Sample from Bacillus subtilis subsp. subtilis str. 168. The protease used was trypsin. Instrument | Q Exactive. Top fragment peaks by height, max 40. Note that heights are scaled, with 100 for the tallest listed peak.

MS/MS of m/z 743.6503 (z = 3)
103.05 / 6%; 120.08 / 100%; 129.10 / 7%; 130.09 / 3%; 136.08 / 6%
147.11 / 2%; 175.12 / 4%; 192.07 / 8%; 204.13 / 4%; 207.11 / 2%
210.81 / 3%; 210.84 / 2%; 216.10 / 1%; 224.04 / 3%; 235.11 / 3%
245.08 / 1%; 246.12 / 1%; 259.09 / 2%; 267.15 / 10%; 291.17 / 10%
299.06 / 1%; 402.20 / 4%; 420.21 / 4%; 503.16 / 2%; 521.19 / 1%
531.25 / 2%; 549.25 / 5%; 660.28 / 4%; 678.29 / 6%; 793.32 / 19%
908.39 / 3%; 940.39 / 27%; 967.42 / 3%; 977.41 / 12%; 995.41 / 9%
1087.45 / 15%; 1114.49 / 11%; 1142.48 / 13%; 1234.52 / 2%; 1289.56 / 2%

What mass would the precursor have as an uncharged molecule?
2227.929 Da, the result of (m/z minus 1.00728) times 3.

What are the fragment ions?
147.11 -> y1, 204.13 -> y2, 291.17 -> y3, 420.21 -> y4, 549.25 -> y5, 678.29 -> y6, 793.32 -> y7, 940.39 -> y8, 1087.45 -> y9, 1234.52 -> y10, 216.10 -> b2, 908.39 -> b8, 995.41 -> b9, 1142.48 -> b10, 1289.56 -> b11, 129.10 -> y1-H2O, 130.09 -> y1-NH3, 402.20 -> y4-H2O, 660.28 -> y6-H2O, 235.11 -> b4-H2O 2+, 977.41 -> b9-H2O, 967.42 -> a9, 1114.49 -> a10, 245.08 -> internal DE, 259.09 -> internal EE, 503.16 -> internal DEEE, 521.19 -> internal FDEE, 120.08 -> F immonium, 136.08 -> Y immonium

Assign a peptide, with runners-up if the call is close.
TNDRYSNGSFFFDEEESGK - 99%

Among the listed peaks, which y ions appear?
y1, y2, y3, y4, y5, y6, y7, y8, y9 and y10.

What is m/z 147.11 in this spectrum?
The signal at m/z 147.11 is annotated y1: the last residue (K), charge 1+.

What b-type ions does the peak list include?
b2, b8, b9, b10 and b11.

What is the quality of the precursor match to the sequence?
The calculated m/z equals 743.6504; accordingly, the error equals -0.2 ppm.